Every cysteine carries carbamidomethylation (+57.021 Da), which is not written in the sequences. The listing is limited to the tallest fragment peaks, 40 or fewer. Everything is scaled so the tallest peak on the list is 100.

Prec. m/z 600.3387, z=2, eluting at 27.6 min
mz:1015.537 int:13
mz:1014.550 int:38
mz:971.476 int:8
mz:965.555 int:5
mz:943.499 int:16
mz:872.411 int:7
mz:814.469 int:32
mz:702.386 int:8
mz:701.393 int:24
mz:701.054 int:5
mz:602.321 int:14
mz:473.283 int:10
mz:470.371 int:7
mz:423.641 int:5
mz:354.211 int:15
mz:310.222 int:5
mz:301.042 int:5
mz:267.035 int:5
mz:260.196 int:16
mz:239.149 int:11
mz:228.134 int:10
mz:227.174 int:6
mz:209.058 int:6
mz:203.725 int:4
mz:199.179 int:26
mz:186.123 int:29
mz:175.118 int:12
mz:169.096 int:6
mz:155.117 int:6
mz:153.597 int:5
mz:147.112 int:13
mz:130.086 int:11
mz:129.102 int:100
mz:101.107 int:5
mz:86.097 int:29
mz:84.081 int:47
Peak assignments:
imm(K-NH3)	84.081
imm(L/I)	86.097
imm(K)	101.107
b2-NH3	169.096
y1	175.118
b2	186.123
b3-H2O	239.149
y4	473.283
y5	602.321
y6	701.393
y7	814.469
y8	943.499
y9	1014.550
Call: GKAELVEANLR, near certain
Elemental formula: C51H90N16O17
Calculated mass: 1198.6670 Da
Bond coverage: 7 of 10
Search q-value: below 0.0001
Protein match: RNA polymerase sigma factor SigA (rpoD, A0A0K2G9K6)
Location: 366-376
Organism: Nitrospira moscoviensis
Observed mass: 1198.663 Da

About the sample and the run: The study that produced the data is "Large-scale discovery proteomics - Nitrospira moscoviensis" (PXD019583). Sample origin: Nitrospira moscoviensis. The sample: run type: fraction series; strain: M-1; genome: NZ_CP011801.1; material: cells; medium: NOB mineral salts medium with nitrite; setting: membrane bioreactor, steady state; extract: soluble protein fraction, high pH reversed-phase fractionated; fraction: high pH fraction 8. Proteolysis was carried out with trypsin. Tandem mass spectra were obtained on Q Exactive.